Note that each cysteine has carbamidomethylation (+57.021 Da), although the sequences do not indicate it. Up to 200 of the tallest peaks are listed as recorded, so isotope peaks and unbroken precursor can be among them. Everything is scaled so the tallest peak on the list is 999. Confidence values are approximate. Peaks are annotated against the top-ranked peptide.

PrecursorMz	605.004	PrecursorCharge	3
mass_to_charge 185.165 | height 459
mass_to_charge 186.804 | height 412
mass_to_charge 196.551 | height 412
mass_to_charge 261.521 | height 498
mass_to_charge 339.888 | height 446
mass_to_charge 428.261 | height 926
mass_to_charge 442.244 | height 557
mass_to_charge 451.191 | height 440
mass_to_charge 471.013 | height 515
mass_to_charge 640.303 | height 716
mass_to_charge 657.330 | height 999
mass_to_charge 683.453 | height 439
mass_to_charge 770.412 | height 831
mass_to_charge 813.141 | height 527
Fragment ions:
y4: 428.261
y6: 657.330
y7: 770.412
y6-NH3: 640.303
a2: 185.165
Sequences that fit:
* LVGQVFVGGSVINDGPVR, 0.60

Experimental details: The sample analysed here came from Sparus aurata. Conditions of this sample: material: liver; trial: hypoxia; time: 48 h. Protein cleavage by trypsin. Recorded on Q Exactive.